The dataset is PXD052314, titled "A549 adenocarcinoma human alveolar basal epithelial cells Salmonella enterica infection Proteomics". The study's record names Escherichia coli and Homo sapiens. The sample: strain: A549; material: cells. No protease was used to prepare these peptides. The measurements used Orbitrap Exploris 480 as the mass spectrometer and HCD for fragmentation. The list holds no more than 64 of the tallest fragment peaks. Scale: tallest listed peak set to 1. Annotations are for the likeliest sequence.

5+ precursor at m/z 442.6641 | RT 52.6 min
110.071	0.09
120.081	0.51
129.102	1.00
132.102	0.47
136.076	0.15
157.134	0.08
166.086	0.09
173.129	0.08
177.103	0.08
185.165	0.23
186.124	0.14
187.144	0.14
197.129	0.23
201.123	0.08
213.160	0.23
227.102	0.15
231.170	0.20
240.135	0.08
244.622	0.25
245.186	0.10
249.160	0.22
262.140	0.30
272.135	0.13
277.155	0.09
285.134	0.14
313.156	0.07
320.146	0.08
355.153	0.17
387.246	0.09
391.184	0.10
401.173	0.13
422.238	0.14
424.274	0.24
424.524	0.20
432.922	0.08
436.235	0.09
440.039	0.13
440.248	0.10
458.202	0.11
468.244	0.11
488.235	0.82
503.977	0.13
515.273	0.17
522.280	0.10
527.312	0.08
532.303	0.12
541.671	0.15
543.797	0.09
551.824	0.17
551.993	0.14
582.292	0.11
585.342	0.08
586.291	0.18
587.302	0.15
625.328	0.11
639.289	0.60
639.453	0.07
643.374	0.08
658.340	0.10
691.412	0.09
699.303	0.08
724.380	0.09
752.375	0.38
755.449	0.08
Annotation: 244.62: y4++ | 262.14: y2+ | 272.14: b2+ | 285.13: b5-NH3++ | 391.18: y3+ | 401.17: b3+ | 436.24: b8++ | 458.20: b4+ | 488.24: y4+ | 503.98: b14+++ | 541.67: b15+++ | 585.34: b11++ | 586.29: b5+ | 587.30: y5+ | 691.41: b13++
Candidate: RDEGKTIAIGKVLKLVPEKD
Confidence in the match: very high, 99%
Mods: none
Molecular formula: C98H173N27O30
Monoisotopic mass: 2208.2842 Da
Matched intensity: 25%
Backbone bonds with an ion: 12 of 19
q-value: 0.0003
Measured neutral mass: 2208.284 Da
Order not shown by the fragments: R1-D2, T6-A8, I9-K11, V12-L13, K19-D20